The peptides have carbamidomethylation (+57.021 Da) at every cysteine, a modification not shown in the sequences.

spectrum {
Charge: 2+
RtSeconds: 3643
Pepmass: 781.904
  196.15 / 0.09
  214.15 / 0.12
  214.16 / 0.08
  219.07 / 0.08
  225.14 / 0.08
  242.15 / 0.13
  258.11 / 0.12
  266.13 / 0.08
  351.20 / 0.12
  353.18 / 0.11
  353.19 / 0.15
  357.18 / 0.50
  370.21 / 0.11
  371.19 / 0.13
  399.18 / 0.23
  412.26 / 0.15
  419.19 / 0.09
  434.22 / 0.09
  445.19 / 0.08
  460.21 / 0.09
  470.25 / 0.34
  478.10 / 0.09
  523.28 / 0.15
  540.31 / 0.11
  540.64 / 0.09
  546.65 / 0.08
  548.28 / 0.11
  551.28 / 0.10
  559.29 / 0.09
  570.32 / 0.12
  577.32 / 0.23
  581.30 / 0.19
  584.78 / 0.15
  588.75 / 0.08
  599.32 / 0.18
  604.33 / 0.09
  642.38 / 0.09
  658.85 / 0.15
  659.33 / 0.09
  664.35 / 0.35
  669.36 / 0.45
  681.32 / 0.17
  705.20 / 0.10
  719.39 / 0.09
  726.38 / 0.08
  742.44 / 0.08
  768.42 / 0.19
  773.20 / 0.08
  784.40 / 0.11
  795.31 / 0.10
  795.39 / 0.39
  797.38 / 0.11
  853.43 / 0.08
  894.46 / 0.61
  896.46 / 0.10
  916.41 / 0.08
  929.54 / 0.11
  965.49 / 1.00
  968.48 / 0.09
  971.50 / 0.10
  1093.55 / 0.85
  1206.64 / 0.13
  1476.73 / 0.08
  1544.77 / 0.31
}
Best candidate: VEQLQAVMSSTLEK, probability 0.99
Modifications: none | Molecular formula: C66H115N17O24S | Calculated mass: 1561.8022 Da | Bond coverage: 7 of 13 | Protein: WD repeat-containing protein 18 (WDR18, Q3SZD4) | Protein positions: 376-389 | Species: Bos taurus | Order not fixed by the main ion series: V1-Q3, S10-K14
Labelled peaks:
242.15 → int(QL)
357.18 → b(3)
371.19 → int(EQL)
412.26 → int(LQAV)
470.25 → b(4)
577.32 → y(5)
581.30 → b(5)-NH3
658.85 → y(12)-H2O^2
659.33 → y(12)-NH3^2
664.35 → y(6)
669.36 → b(6)
768.42 → b(7)
795.39 → y(7)
894.46 → y(8)
965.49 → y(9)
968.48 → b(9)-H2O
1093.55 → y(10)
1206.64 → y(11)

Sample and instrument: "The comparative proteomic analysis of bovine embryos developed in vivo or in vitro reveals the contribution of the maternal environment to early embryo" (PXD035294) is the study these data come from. Taxonomy: Bos taurus. Proteolytic enzyme: trypsin. The mass spectrometer used for acquisition was timsTOF.